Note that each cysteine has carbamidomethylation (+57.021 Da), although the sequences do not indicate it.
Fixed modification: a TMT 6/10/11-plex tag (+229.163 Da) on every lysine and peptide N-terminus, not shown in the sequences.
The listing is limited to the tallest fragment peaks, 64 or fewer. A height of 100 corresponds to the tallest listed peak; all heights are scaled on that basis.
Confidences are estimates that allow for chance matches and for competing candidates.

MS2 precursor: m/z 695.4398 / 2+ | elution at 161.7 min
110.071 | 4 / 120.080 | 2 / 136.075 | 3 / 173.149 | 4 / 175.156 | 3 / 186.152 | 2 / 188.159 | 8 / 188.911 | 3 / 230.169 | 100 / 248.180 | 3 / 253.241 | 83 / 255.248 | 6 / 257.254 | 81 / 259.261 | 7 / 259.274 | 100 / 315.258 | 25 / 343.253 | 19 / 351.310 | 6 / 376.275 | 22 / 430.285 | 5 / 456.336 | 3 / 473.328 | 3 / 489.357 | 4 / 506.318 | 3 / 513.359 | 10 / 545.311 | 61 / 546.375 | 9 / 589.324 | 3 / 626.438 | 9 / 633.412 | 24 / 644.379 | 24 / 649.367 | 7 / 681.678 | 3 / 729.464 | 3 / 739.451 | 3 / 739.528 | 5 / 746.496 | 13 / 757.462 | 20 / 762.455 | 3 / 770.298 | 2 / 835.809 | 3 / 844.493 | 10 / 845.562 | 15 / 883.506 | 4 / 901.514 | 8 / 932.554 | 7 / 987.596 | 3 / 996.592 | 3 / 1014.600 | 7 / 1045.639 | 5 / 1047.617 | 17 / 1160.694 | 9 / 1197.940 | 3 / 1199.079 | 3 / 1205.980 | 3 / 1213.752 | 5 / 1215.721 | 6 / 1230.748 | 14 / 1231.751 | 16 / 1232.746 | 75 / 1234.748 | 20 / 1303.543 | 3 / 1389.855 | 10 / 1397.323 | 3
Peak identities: y1 = 376.275, y2 = 489.357, y3 = 546.375, y4 = 633.412, y5 = 746.496, y6 = 845.562, y8 = 1047.617, b1 = 343.253, b2 = 430.285, b3 = 545.311, b4 = 644.379, b5 = 757.462, b6 = 844.493, b7 = 901.514, b8 = 1014.600, y5-NH3 = 729.464, b5-H2O = 739.451, b7-H2O = 883.506, b8-H2O = 996.592, a1 = 315.258, cleaved tag = 230.169
Putative peptide: LSDVLSGLK [0.99]
PTMs: only the fixed ones | Calculated monoisotopic mass: 1388.8645 Da | Error: +0.4 ppm | Bond coverage: 8 of 8 | Protein's organism: Mytilus galloprovincialis | Residues whose order the peaks leave open: none
Another precursor seems to contribute: ILGLIESGK, charge 2, m/z 694.45; its peaks: b2 = 456.336, b3 = 513.359, b4 = 626.438, y4 = 649.367, b5 = 739.528, y5 = 762.455, y7 = 932.554, y8 = 1045.639

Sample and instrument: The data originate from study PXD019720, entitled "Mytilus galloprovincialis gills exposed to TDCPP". Source organism: Mytilus galloprovincialis. The sample: run type: fraction series; material: gills; mixed conditions: control, solvent control (acetone) and TDCPP 10 µg/L at 7 and 28 days; extract: high pH reversed-phase peptide fraction; fraction: fraction 7. Enzyme used for proteolysis: trypsin. The spectra were recorded on LTQ Orbitrap Elite.